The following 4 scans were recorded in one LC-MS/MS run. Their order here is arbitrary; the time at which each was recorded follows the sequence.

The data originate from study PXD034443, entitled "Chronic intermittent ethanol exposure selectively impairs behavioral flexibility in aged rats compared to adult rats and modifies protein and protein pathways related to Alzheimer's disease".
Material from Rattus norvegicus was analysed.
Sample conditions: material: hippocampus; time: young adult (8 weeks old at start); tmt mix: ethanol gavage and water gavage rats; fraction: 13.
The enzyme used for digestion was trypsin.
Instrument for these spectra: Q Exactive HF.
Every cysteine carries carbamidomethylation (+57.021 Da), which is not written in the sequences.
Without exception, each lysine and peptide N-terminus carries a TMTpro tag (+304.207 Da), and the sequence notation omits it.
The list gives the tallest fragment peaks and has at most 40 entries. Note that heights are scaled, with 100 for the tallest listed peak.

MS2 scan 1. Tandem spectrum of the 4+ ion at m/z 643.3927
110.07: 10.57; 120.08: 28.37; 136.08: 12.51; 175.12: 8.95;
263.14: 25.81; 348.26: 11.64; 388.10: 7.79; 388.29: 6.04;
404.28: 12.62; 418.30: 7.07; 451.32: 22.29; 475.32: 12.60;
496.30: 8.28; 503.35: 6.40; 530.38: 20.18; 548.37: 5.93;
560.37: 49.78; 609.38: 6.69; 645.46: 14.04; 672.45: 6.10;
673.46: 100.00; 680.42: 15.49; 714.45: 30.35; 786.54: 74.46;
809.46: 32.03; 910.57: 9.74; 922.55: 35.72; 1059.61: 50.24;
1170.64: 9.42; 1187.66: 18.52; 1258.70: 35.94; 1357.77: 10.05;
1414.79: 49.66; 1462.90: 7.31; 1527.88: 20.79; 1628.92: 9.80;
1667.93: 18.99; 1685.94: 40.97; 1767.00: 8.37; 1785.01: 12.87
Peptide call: VVGLLVGTLGVAQHLEALAHLR 0.99
Peak assignments:
110.07: 10.57 (imm(H)); 120.08: 28.37 (?); 136.08: 12.51 (?); 175.12: 8.95 (y1);
263.14: 25.81 (?); 348.26: 11.64 (?); 388.10: 7.79 (?); 388.29: 6.04 (?);
404.28: 12.62 (b1); 418.30: 7.07 (?); 451.32: 22.29 (?); 475.32: 12.60 (?);
496.30: 8.28 (y4); 503.35: 6.40 (b2); 530.38: 20.18 (?); 548.37: 5.93 (?);
560.37: 49.78 (b3); 609.38: 6.69 (y5); 645.46: 14.04 (a4); 672.45: 6.10 (?);
673.46: 100.00 (b4); 680.42: 15.49 (y6); 714.45: 30.35 (?); 786.54: 74.46 (b5);
809.46: 32.03 (y7); 910.57: 9.74 (?); 922.55: 35.72 (y8); 1059.61: 50.24 (y9);
1170.64: 9.42 (y10-NH3); 1187.66: 18.52 (y10); 1258.70: 35.94 (y11); 1357.77: 10.05 (y12);
1414.79: 49.66 (y13); 1462.90: 7.31 (?); 1527.88: 20.79 (y14); 1628.92: 9.80 (y15);
1667.93: 18.99 (y16-H2O); 1685.94: 40.97 (y16); 1767.00: 8.37 (y17-H2O); 1785.01: 12.87 (y17)
Elution time: 103.9 minutes

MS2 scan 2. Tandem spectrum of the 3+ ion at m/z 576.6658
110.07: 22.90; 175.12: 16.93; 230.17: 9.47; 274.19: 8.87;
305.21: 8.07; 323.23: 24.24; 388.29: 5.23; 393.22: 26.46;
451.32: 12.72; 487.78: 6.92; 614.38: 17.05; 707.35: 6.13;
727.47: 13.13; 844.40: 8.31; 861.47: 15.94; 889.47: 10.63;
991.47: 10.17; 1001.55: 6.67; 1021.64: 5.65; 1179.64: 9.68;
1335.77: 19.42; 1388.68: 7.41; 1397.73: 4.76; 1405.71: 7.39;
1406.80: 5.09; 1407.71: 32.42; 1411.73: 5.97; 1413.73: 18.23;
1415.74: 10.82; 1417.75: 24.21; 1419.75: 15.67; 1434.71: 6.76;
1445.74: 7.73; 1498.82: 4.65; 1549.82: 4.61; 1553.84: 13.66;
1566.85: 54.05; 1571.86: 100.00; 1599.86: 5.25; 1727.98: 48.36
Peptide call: KFHQADAFR 0.99
Peak assignments:
110.07: 22.90 (imm(H)); 175.12: 16.93 (y1); 230.17: 9.47 (?); 274.19: 8.87 (?);
305.21: 8.07 (whole tag); 323.23: 24.24 (?); 388.29: 5.23 (?); 393.22: 26.46 (y3);
451.32: 12.72 (?); 487.78: 6.92 (?); 614.38: 17.05 (?); 707.35: 6.13 (y6);
727.47: 13.13 (?); 844.40: 8.31 (y7); 861.47: 15.94 (?); 889.47: 10.63 (?);
991.47: 10.17 (y8); 1001.55: 6.67 (?); 1021.64: 5.65 (b3); 1179.64: 9.68 (?);
1335.77: 19.42 (b6); 1388.68: 7.41 (?); 1397.73: 4.76 (?); 1405.71: 7.39 (?);
1406.80: 5.09 (b7); 1407.71: 32.42 (?); 1411.73: 5.97 (?); 1413.73: 18.23 (?);
1415.74: 10.82 (?); 1417.75: 24.21 (?); 1419.75: 15.67 (?); 1434.71: 6.76 (?);
1445.74: 7.73 (?); 1498.82: 4.65 (?); 1549.82: 4.61 (?); 1553.84: 13.66 (?);
1566.85: 54.05 (?); 1571.86: 100.00 (?); 1599.86: 5.25 (?); 1727.98: 48.36 (prec)
Elution time: 33.4 minutes

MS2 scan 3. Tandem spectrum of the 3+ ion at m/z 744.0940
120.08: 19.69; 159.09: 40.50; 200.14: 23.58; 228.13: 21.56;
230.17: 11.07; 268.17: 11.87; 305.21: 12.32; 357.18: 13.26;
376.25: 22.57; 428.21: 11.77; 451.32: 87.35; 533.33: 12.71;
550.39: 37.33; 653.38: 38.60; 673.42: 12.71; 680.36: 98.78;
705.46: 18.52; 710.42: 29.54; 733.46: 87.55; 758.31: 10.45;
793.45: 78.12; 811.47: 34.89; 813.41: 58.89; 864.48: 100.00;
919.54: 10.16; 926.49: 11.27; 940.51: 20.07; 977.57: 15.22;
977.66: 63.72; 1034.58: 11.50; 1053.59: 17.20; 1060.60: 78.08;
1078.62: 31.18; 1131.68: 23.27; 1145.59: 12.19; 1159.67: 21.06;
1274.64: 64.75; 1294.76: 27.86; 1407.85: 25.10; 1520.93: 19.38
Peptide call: EVM(+15.99)LALTVLETCVK 0.99
Peak assignments:
120.08: 19.69 (?); 159.09: 40.50 (?); 200.14: 23.58 (?); 228.13: 21.56 (?);
230.17: 11.07 (?); 268.17: 11.87 (?); 305.21: 12.32 (whole tag); 357.18: 13.26 (?);
376.25: 22.57 (?); 428.21: 11.77 (?); 451.32: 87.35 (y1); 533.33: 12.71 (b2);
550.39: 37.33 (y2); 653.38: 38.60 (?); 673.42: 12.71 (?); 680.36: 98.78 (b3);
705.46: 18.52 (?); 710.42: 29.54 (y3); 733.46: 87.55 (?); 758.31: 10.45 (?);
793.45: 78.12 (b4); 811.47: 34.89 (y4); 813.41: 58.89 (?); 864.48: 100.00 (b5);
919.54: 10.16 (?); 926.49: 11.27 (?); 940.51: 20.07 (y5); 977.57: 15.22 (b6);
977.66: 63.72 (?); 1034.58: 11.50 (?); 1053.59: 17.20 (y6); 1060.60: 78.08 (b7-H2O);
1078.62: 31.18 (b7); 1131.68: 23.27 (?); 1145.59: 12.19 (?); 1159.67: 21.06 (b8-H2O);
1274.64: 64.75 (?); 1294.76: 27.86 (?); 1407.85: 25.10 (?); 1520.93: 19.38 (?)
Elution time: 97.5 minutes

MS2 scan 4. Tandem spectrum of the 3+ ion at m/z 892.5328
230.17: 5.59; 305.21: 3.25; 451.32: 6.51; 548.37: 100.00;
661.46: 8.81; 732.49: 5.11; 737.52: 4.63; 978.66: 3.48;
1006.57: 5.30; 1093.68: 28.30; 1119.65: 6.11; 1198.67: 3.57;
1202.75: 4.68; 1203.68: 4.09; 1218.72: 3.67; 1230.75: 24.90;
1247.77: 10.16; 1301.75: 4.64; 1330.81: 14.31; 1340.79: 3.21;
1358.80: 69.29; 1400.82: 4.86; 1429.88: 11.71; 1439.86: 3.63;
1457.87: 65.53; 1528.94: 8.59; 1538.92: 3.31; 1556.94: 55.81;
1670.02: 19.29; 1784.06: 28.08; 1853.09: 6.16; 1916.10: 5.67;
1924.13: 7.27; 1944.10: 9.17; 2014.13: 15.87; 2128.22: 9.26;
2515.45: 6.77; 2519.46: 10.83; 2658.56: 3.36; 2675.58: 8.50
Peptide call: KIQDHQVVINCAIPK 0.99
Peak assignments:
230.17: 5.59 (?); 305.21: 3.25 (whole tag); 451.32: 6.51 (y1); 548.37: 100.00 (y2);
661.46: 8.81 (y3); 732.49: 5.11 (y4); 737.52: 4.63 (b1); 978.66: 3.48 (b3);
1006.57: 5.30 (y6); 1093.68: 28.30 (b4); 1119.65: 6.11 (y7); 1198.67: 3.57 (?);
1202.75: 4.68 (a5); 1203.68: 4.09 (?); 1218.72: 3.67 (y8); 1230.75: 24.90 (b5);
1247.77: 10.16 (?); 1301.75: 4.64 (?); 1330.81: 14.31 (a6); 1340.79: 3.21 (b6-H2O);
1358.80: 69.29 (b6); 1400.82: 4.86 (?); 1429.88: 11.71 (a7); 1439.86: 3.63 (b7-H2O);
1457.87: 65.53 (b7); 1528.94: 8.59 (a8); 1538.92: 3.31 (b8-H2O); 1556.94: 55.81 (b8);
1670.02: 19.29 (b9); 1784.06: 28.08 (b10); 1853.09: 6.16 (?); 1916.10: 5.67 (a11);
1924.13: 7.27 (?); 1944.10: 9.17 (b11); 2014.13: 15.87 (?); 2128.22: 9.26 (b13);
2515.45: 6.77 (?); 2519.46: 10.83 (?); 2658.56: 3.36 (?); 2675.58: 8.50 (prec)
Elution time: 52.3 minutes